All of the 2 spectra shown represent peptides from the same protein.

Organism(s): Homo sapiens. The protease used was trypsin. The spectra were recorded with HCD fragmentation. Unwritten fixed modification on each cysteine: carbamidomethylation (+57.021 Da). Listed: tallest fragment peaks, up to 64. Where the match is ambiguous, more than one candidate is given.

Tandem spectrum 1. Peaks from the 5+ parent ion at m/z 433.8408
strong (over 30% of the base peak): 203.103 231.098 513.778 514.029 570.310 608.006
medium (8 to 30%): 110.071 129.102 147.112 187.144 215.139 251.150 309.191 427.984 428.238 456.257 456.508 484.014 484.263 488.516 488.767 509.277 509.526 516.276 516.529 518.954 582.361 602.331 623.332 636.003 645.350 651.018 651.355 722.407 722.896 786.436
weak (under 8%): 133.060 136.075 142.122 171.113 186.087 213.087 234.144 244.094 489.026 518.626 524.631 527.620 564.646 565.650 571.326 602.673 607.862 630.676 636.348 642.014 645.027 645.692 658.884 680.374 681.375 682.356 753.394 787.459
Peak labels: {"147.112": "y1 +K", "234.144": "y2 +S", "309.191": "y5^2+ +NRL", "607.862": "y10^2+", "722.407": "y12^2+ +QT", "786.436": "y13^2+ +Q", "524.631": "y13^3+", "570.310": "y14^3+ +H", "608.006": "y15^3+ +L", "651.018": "y16^3+ +E", "215.139": "b2 +LT", "129.102": "y1-H2O", "602.331": "b10-NH3^2+", "187.144": "a2", "110.071": "immonium H", "651.355": "y16^3+ iso1"}
Interpretation: LTELHQQTIRQAENRLSK
Certainty: very high, 99%
Other contenders: none

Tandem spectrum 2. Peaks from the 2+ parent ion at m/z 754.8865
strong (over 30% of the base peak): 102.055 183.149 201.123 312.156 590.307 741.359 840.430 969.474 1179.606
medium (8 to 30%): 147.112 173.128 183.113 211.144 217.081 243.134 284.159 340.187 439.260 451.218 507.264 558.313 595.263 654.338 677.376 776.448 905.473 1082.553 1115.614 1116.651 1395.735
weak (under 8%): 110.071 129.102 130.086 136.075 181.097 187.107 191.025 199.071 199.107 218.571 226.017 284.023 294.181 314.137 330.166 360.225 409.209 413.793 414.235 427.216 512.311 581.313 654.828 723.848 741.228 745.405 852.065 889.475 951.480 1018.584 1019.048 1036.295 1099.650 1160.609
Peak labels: {"147.112": "y1 +K", "360.225": "y3 +NV", "507.264": "y4 +M[Oxidation]", "741.359": "y6 +SF", "840.430": "y7 +V", "969.474": "y8 +E", "1082.553": "y9 +L", "1179.606": "y10 +P", "590.307": "y10^2+", "654.828": "y11^2+ +E", "201.123": "b2 +LS", "330.166": "b3 +E", "427.216": "b4 +P", "129.102": "y1-H2O", "130.086": "y1-NH3", "905.473": "y8-CH4SO", "1115.614": "y10-CH4SO", "183.113": "b2-H2O", "312.156": "b3-H2O", "409.209": "b4-H2O", "173.128": "a2", "183.149": "PL-CO internal", "187.107": "VS internal", "199.071": "SE-H2O internal", "211.144": "PL internal", "217.081": "SE internal", "243.134": "LE internal", "314.137": "SEP internal", "340.187": "EPL internal", "102.055": "immonium E"}
Interpretation: LSEPLEVSFM[Oxidation]NVK
Certainty: very high, 99%
Other contenders: none

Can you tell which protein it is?
Nesprin-1 (SYNE1, Q8NF91).